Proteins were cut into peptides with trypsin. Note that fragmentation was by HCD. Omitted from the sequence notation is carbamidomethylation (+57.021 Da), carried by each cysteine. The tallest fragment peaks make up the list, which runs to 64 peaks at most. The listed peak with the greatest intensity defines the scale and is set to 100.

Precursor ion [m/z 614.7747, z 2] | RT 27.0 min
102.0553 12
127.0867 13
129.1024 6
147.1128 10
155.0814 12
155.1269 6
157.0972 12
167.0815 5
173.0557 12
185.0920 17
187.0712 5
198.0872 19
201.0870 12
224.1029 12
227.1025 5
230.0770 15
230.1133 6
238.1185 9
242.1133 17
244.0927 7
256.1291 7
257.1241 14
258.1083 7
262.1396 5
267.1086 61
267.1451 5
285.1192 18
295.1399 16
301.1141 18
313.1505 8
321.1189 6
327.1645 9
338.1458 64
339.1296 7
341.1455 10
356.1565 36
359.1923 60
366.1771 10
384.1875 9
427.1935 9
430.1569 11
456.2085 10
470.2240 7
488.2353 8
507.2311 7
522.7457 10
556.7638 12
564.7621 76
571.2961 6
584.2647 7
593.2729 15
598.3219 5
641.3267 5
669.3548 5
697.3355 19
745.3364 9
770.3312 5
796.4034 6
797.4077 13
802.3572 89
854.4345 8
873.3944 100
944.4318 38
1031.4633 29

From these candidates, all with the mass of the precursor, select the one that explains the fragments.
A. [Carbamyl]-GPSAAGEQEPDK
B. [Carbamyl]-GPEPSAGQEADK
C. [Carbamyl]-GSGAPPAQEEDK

A. b and y ions matched in the spectrum: 14 for A, 5 for B and 3 for C.

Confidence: 99%
Fragment matches: y1 147.1128; y2 262.1396; y3 359.1923; y4 488.2353; y6 745.3364; y7 802.3572; y8 873.3944; y9 944.4318; y10 1031.4633; y11++ 564.7621; b2 198.0872; b3 285.1192; b4 356.1565; b5 427.1935; y1-H2O 129.1024; y4-H2O 470.2240; y10-H2O++ 507.2311; b3-H2O 267.1086; b4-H2O 338.1458; a3 257.1241; int(PS-CO) 157.0972; int(PS-H2O) 167.0815; int(PS) 185.0920; int(GE) 187.0712; int(EP) 227.1025; int(SAA) 230.1133; int(PSA-H2O) 238.1185; int(PSA) 256.1291; int(EQ) 258.1083; int(PSAA) 327.1645; int(PSAAG) 384.1875; E immonium 102.0553